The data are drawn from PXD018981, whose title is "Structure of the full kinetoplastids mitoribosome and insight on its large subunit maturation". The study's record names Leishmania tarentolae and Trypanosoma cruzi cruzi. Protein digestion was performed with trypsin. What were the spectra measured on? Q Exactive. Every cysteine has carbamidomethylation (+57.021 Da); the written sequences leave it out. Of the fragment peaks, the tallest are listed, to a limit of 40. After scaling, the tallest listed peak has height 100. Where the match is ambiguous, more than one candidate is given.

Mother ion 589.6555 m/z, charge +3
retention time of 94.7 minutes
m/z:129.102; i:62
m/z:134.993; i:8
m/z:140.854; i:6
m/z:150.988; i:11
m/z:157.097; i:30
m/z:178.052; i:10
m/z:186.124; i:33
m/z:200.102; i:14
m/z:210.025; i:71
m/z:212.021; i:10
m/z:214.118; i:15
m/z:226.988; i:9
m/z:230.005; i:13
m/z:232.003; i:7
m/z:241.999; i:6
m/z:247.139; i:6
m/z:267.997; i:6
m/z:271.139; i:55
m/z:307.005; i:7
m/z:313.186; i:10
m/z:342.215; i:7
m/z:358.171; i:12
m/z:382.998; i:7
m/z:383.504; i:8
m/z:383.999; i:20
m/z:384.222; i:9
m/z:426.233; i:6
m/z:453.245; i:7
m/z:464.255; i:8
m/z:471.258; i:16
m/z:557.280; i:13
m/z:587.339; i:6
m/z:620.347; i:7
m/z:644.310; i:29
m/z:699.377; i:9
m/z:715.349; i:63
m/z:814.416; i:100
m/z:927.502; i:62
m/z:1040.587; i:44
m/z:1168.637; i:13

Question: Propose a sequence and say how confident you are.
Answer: GVNVSAAQLIVASGHTSR, confident

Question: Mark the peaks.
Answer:
a2: 129.102
b2: 157.097
int VN-CO: 186.124
int AQ: 200.102
int VN: 214.118
b3: 271.139
int VNV: 313.186
int SAAQ: 358.171
int AAQL: 384.222
y9++: 464.255
y5: 557.280
y12++: 620.347
y6: 644.310
y14++: 699.377
y7: 715.349
y8: 814.416
y9: 927.502
y10: 1040.587
y11: 1168.637

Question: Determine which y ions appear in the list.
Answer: y5, y6, y7, y8, y9, y10, y11, y12 and y14.

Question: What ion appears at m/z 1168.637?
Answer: The peak at m/z 1168.637 comes from y11, that is, the last 11 residues (QLIVASGHTSR), charge 1+.